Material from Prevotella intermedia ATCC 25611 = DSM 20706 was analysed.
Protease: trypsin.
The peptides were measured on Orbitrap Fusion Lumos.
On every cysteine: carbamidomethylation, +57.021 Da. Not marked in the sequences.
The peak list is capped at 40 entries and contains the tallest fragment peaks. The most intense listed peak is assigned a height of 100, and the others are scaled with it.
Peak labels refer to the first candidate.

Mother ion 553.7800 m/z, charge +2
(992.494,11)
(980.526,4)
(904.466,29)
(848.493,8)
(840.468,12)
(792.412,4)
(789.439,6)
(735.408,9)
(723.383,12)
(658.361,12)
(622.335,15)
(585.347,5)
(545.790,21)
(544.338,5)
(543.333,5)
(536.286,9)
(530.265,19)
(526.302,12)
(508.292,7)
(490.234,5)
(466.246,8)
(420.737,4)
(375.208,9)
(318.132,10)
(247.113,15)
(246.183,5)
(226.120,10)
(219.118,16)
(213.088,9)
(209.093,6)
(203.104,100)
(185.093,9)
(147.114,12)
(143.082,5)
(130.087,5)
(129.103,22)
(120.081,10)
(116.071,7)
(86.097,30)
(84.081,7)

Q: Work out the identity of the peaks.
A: 84.081 [immonium K-NH3]; 86.097 [immonium L/I]; 120.081 [immonium F]; 185.093 [y2-H2O]; 203.104 [y2]; 213.088 [internal DP]; 219.118 [a2]; 247.113 [b2]; 318.132 [y3]; 375.208 [b3]; 530.265 [internal PIGFD]; 585.347 [b5]; 789.439 [b7]; 840.468 [b8-CH4SO]; 904.466 [b8]

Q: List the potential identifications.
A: M[+15.9949]VKPIGFDPS [0.99]

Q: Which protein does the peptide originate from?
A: S9 family peptidase (CLI71_08980, A0A2A6EE75), residues 500 to 509; the same sequence is also encoded elsewhere (other genes: 13).

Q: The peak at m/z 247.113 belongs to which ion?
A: The ion b2 gives the peak at m/z 247.113; it corresponds to the first 2 residues (MV), charge 1+.

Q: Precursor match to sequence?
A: The calculated value is m/z 553.7812, and the resulting error is -2.1 ppm.

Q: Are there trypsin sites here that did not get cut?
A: No.